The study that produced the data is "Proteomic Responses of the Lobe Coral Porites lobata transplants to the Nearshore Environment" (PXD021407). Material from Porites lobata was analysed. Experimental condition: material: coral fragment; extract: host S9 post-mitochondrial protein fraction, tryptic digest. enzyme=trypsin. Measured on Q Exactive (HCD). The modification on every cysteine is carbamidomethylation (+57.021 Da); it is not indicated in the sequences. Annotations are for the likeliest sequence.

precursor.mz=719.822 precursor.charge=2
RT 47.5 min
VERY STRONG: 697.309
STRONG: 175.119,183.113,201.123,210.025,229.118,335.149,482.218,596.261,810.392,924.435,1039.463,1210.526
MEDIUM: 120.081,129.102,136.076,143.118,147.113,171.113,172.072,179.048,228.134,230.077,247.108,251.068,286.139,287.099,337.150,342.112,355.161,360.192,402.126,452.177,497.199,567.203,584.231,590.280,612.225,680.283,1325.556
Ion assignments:
175.119 y1 +R
335.149 y2 +C
482.218 y3 +F
596.261 y4 +N
697.309 y5 +T
810.392 y6 +L
924.435 y7 +N
1039.463 y8 +D
1210.526 y10 +GN
1325.556 y11 +D
229.118 b2 +LD
286.139 b3 +G
680.283 y5-NH3
497.199 b5-H2O
612.225 b6-NH3
201.123 a2
172.072 internal-GN
228.134 internal-NL
230.077 internal-ND
287.099 internal-DGN
402.126 internal-DGND
120.081 Imm-F
Candidate sequences:
1. LDGNDNLTNFCR	0.99
Modified residues: only the fixed ones | Elemental formula: C58H91N19O22S | Calculated mass: 1437.6307 Da | Bonds covered: 11 of 11 | Taxon: Porites lobata | Measured neutral mass: 1437.629 Da